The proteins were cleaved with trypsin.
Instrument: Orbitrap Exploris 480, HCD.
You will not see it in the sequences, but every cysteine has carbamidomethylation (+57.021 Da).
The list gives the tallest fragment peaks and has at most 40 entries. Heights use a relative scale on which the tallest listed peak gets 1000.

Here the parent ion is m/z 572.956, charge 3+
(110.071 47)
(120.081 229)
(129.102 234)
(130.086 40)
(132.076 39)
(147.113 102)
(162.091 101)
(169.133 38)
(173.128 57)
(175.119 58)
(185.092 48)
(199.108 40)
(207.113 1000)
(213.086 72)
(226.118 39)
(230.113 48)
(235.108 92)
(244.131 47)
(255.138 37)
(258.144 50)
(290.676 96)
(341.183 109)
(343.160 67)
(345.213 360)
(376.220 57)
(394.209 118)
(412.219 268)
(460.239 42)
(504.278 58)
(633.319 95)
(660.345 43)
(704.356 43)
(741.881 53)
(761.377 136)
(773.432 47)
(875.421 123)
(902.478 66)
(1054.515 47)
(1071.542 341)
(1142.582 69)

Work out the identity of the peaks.
120.081 -> imm F; 129.102 -> y1-H2O; 130.086 -> y1-NH3; 147.113 -> y1; 185.092 -> int. PD-CO; 207.113 -> a2; 213.086 -> int. PD; 230.113 -> int. QT; 235.108 -> b2; 244.131 -> y4-NH3(2+); 258.144 -> y2-NH3; 341.183 -> int. PDK; 376.220 -> y3; 412.219 -> int. PDKA; 504.278 -> y4; 633.319 -> y5; 704.356 -> y6; 741.881 -> y14(2+); 761.377 -> y7; 875.421 -> y8; 1054.515 -> y10-NH3; 1071.542 -> y10; 1142.582 -> y11

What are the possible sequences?
SFPDKAPVNGAEQTQK - 99%